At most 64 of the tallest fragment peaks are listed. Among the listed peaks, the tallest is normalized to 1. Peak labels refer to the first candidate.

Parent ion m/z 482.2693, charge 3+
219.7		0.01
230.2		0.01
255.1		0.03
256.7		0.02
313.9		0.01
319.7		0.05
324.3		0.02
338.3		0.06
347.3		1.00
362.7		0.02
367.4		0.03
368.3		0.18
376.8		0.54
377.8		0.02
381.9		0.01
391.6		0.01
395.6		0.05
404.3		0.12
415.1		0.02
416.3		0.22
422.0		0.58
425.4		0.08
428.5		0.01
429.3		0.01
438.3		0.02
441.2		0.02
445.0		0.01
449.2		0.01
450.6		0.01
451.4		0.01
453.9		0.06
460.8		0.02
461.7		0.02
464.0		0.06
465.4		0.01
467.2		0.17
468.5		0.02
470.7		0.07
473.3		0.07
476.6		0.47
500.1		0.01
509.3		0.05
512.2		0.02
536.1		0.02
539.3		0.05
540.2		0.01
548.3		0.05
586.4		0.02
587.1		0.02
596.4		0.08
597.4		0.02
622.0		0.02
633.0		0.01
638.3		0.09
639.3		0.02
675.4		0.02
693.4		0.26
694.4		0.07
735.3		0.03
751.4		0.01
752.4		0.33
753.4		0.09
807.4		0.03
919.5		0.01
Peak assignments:
539.3,y2
596.4,y3
693.4,y4
347.3,y4++
807.4,y5
404.3,y5++
438.3,b2
509.3,b3
255.1,b3++
638.3,b4
319.7,b4++
752.4,b5
376.8,b5++
425.4,b6++
453.9,b7++
422.0,b8+++
735.3,b5-NH3
416.3,b6-H2O++
476.6,p-H2O+++
540.2,y2 13C
597.4,y3 13C
639.3,b4 13C
694.4,y4 13C
753.4,b5 13C
Best hit: [+229.1629]-HAAENPGK[+229.1629]Y, probability 0.99
PTMs: a TMT 6/10/11-plex tag on the N-terminus and a TMT 6/10/11-plex tag on K8
Elemental formula: C59[13C]8H103N15[15N]2O18
Calculated monoisotopic mass: 1443.7876 Da
Error: -1.1 ppm
Explained intensity: 78%
Bond coverage: 7 of 8
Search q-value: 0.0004
Species: Rattus norvegicus
Residues the ladder does not order: H1-A2

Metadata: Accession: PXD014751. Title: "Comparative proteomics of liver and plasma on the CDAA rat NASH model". The sample was obtained from Rattus norvegicus. The digestion used trypsin. Data were collected with CID fragmentation on Orbitrap Fusion Lumos. Expect fragment mass errors of up to 0.5 m/z.